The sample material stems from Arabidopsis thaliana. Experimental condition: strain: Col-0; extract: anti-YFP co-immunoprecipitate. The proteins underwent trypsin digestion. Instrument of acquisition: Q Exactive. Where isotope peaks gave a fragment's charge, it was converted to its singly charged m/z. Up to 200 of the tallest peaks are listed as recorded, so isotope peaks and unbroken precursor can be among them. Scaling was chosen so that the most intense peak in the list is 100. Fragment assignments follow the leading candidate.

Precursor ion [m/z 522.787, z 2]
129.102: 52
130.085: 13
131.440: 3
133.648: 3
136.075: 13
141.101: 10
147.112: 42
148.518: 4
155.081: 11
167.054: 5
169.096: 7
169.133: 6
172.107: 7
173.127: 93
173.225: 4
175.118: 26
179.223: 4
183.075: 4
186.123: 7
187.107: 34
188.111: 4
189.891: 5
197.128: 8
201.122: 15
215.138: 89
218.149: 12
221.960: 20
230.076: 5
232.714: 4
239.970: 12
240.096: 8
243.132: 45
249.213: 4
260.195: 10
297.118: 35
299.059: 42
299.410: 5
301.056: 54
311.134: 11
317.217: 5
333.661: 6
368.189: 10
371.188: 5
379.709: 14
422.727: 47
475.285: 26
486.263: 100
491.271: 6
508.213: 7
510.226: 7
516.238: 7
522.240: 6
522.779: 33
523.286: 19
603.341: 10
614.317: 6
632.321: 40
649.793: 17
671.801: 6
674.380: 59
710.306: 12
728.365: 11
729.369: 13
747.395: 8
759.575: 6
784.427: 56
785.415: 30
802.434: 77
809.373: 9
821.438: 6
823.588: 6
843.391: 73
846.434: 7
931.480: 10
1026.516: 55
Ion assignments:
129.102	y1-H2O
130.085	y1-NH3
147.112	y1
215.138	a2
243.132	b2
260.195	y2
371.188	b3
475.285	y4
603.341	y5
674.380	y6
784.427	y7-H2O
785.415	y7-NH3
802.434	y7
931.480	y8
Rank 1: LEQAQNTIK
How sure: near certain, 99%
Calculated monoisotopic mass: 1043.5611 Da
Cleavages seen: 7 of 8
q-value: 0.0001
Observed mass: 1043.559 Da
Order taken from the database: N6-T7